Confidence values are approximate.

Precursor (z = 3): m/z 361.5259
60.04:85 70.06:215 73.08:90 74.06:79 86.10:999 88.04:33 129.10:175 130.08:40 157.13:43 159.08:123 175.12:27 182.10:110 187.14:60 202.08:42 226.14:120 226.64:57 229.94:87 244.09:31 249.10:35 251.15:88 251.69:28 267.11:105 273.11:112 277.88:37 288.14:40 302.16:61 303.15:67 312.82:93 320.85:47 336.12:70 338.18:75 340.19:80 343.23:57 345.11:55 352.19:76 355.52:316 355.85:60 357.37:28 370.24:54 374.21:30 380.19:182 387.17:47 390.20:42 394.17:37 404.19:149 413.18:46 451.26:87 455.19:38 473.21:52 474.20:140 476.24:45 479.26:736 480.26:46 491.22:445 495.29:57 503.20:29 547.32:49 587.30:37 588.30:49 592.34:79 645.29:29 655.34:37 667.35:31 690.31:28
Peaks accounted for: y1 +R 175.12, y3 +ND 404.19, y4 +S 491.22, y6 2+ +VL 352.19, b2 +IH 251.15, b3 +E 380.19, b4 +V 479.26, b5 +L 592.34, b6 2+ +S 340.19, y3-NH3 387.17, y4-H2O 473.21, y4-NH3 474.20, y8-H2O 2+ 476.24, a4 451.26, parent-H2O 3+ 355.52, parent-NH3 3+ 355.85, int HE 267.11, Imm-L/I 86.10
Best match: IHEVLSNDR (secure)
Modified residues: none; Matched intensity: 57%; Protein's organism: Haloferax mediterranei; Neutral mass: 1081.556 Da; Residues whose order the peaks leave open: I1-H2, N7-D8

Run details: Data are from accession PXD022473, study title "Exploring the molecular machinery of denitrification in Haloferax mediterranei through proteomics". Sample from Haloferax mediterranei ATCC 33500. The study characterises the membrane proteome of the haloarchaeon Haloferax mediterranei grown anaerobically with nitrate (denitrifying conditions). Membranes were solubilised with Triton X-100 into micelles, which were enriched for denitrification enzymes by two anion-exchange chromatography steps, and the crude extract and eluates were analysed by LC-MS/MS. Experimental condition: strain: R-4 (ATCC 33500); material: membrane fraction (detergent micelles); genotype: wild type; treatment: anaerobic with 50 mM nitrate (denitrifying); time: 6 days anaerobic incubation; medium: 20% salt water with 0.5% yeast extract; extract: Triton X-100 solubilised membrane proteins; method: reversed-phase peptide LC, positive ESI QTOF, Auto MS/MS. Proteolytic enzyme: trypsin. MS2 fragmentation method: CID.